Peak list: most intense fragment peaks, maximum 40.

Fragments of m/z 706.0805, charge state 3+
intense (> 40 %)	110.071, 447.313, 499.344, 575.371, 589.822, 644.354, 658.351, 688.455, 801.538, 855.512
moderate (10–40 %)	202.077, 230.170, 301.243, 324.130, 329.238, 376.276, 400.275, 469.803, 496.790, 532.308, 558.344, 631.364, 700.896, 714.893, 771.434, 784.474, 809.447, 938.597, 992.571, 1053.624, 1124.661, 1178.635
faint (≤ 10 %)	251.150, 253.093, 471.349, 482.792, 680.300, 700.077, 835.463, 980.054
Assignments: y1 +K[+229.1629] at 376.276; y2 +A at 447.313; y3 +Q at 575.371; y4 +I at 688.455; y5 +L at 801.538; y6 +H at 938.597; y6++ at 469.803; y7 +D at 1053.624; y8 +A at 1124.661; y9++ +H at 631.364; y13++ at 809.447; b1 +[+229.1629]-V at 329.238; b2 +A at 400.275; b3 +V at 499.344; b6 +PST at 784.474; b7 +A at 855.512; b8 +H at 992.571; b8++ at 496.790; b9++ +A at 532.308; b10 +D at 1178.635; b10++ at 589.822; b11++ +H at 658.351; b12++ +L at 714.893; b13++ +I at 771.434; b14++ +Q at 835.463; y3-NH3 at 558.344; a1 at 301.243; a3 at 471.349; precursor-H2O+++ at 700.077; int HL at 251.150; int DH at 253.093; int HAD at 324.130; imm. H at 110.071; tag ion at 230.170
Putative peptide: [+229.1629]-VAVPSTAHADHLIQAK[+229.1629]
Assignment confidence: firm
Modifications: a TMT 6/10/11-plex tag on the N-terminus and a TMT 6/10/11-plex tag on K16; Chemical formula: C89[13C]8H160N24[15N]2O26; Calculated mass: 2115.2206 Da; Precursor mass error: -0.4 ppm; Matched intensity: 90%; Bonds covered: 13 of 15; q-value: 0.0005

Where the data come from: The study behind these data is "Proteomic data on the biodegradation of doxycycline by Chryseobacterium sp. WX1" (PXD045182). Sampled organism(s): Chryseobacterium sp. P567. Experimental condition: strain: WX1; material: cells; time: 24 h; medium: doxycycline degradation medium. Peptides were generated by digestion with trypsin. The instrument in this experiment was Orbitrap Exploris 480; ions were fragmented by HCD.